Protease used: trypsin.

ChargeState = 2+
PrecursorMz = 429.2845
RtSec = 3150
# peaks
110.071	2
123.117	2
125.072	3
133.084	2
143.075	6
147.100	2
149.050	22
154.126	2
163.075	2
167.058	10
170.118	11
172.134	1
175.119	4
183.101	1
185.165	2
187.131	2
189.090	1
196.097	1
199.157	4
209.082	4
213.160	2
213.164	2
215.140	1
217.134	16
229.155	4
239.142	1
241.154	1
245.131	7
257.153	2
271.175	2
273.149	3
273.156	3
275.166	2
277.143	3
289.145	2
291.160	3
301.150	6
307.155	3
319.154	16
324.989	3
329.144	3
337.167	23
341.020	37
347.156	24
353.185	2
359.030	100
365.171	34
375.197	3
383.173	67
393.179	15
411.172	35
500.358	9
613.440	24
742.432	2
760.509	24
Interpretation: PFLVLIR
ID confidence: 0.95
Precursor error: +1.2 ppm | Share of listed intensity explained: 15% | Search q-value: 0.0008 | Order taken from the database: V4-I6
Marked peaks: y1 at 175.119 | y4 at 500.358 | y5 at 613.440 | y6 at 760.509 | b2 at 245.131 | y2-NH3 at 271.175 | a2 at 217.134